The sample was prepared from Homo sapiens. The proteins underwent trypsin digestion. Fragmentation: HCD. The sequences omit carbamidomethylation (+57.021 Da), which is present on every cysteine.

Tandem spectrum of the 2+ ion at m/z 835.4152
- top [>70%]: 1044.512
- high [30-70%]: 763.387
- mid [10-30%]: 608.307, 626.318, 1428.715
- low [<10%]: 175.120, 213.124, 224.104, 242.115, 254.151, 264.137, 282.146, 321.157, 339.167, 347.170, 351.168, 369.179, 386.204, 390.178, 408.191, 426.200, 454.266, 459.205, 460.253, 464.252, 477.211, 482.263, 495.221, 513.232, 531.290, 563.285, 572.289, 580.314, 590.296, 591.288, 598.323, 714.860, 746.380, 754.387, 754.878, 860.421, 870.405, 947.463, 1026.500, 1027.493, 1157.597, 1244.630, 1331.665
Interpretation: SGPPSSIPSNSQALGDR - 99%
Modified residues: none
Molecular formula: C68H112N22O27
Explained intensity: 89%
Cleavages seen: 13 of 16
From protein: IQ domain-containing protein C (IQCC, Q4KMZ1)
Residues: 281-297
Precursor neutral mass: 1668.816 Da
Peak assignments:
* 1044.512 = y(10)
* 763.387 = y(15)^2+
* 608.307 = b(7)-H2O
* 1428.715 = y(14)
* 626.318 = b(7)
* 1157.597 = y(11)
* 1244.630 = y(12)
* 1331.665 = y(13)
* 282.146 = internal PPS
* 242.115 = b(3)
* 482.263 = internal PPSSI
* 513.232 = b(6)
* 495.221 = b(6)-H2O
* 598.323 = a(7)
* 347.170 = y(3)
* 175.120 = y(1)
* 1027.493 = y(10)-NH3
* 339.167 = b(4)
* 426.200 = b(5)
* 408.191 = b(5)-H2O
* 746.380 = y(7)
* 947.463 = y(9)
* 264.137 = internal PPS-H2O
* 754.387 = y(15)-H2O^2+
* 531.290 = y(5)
* 460.253 = y(4)
* 369.179 = internal PPSS
* 754.878 = y(15)-NH3^2+
* 1026.500 = y(10)-H2O
* 714.860 = y(14)^2+
* 224.104 = b(3)-H2O
* 321.157 = b(4)-H2O
* 860.421 = y(8)